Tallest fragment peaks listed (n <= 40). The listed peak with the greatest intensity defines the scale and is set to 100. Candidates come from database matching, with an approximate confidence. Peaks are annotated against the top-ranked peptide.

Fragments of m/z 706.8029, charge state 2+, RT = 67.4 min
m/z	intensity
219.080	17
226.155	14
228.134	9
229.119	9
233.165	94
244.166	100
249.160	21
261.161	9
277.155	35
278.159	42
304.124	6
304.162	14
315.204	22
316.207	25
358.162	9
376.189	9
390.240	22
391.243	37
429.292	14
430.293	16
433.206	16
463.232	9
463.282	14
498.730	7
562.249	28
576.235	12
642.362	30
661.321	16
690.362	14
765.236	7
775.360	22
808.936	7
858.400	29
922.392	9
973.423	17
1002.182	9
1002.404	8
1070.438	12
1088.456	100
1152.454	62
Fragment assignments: y2 +ER (304.162); y3 +E (433.206); y4 +E (562.249); y5 +V (661.321); y6 +N (775.360); y7 +M[Oxidation] (922.392); y9 +DD (1152.454); b2 +FI (261.161); b3 +D (376.189); y7-CH4SO (858.400); y8-CH4SO (973.423); y9-CH4SO (1088.456); a2 (233.165); int VEE (358.162)
Proposed peptide: FIDDM[Oxidation]NVEEER
Est. probability: 0.99
PTMs: oxidation on M5
Monoisotopic mass: 1411.5926 Da
Precursor mass error: -0.9 ppm
Explained intensity: 45%
Bonds covered: 8 of 10
Taxon: Chlorobaculum tepidum
Stretches of unproven order: F1-I2, E10-R11

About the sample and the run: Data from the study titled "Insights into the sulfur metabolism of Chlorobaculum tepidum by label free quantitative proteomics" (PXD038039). Sample organism: Chlorobaculum tepidum TLS. Sample conditions: material: whole cell lysate; time: 40 hours post incubation. The proteins were cleaved with trypsin. For these spectra the fragmentation method was HCD.